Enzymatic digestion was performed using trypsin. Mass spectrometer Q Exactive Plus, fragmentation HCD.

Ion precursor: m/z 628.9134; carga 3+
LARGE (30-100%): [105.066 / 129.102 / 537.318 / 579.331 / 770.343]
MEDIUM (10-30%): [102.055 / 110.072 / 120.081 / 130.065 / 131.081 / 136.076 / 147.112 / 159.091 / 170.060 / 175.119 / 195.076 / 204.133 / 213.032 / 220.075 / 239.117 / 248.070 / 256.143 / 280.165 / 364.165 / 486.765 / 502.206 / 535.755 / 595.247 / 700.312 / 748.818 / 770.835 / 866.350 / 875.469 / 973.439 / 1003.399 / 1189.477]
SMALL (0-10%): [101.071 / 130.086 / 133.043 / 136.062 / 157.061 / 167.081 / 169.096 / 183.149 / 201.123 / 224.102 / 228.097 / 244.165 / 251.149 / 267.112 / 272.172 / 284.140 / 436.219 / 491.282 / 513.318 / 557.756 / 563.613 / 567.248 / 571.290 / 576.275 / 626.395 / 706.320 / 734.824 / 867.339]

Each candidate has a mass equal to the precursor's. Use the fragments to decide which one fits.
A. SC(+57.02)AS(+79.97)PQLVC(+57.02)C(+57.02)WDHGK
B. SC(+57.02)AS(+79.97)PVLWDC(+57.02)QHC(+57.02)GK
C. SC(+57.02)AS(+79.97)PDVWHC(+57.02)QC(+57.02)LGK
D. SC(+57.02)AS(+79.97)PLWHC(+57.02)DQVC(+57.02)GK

(D)
Counting the matched b and y ions gives 4 for A, 5 for B, 4 for C and 11 for D.

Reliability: secure
Interpreted peaks: 770.343 [y13-H3PO4++] | 129.102 [y1-H2O] | 159.091 [imm(W)] | 248.070 [b2] | 110.072 [imm(H)] | 364.165 [y3] | 700.312 [y11++] | 595.247 [y9++] | 204.133 [y2] | 502.206 [y8++] | 1003.399 [y8] | 147.112 [y1] | 1189.477 [y9] | 866.350 [y7] | 220.075 [a2] | 133.043 [imm(C(cam))] | 101.071 [imm(Q)] | 130.086 [y1-NH3] | 706.320 [y6] | 734.824 [y12-H3PO4++]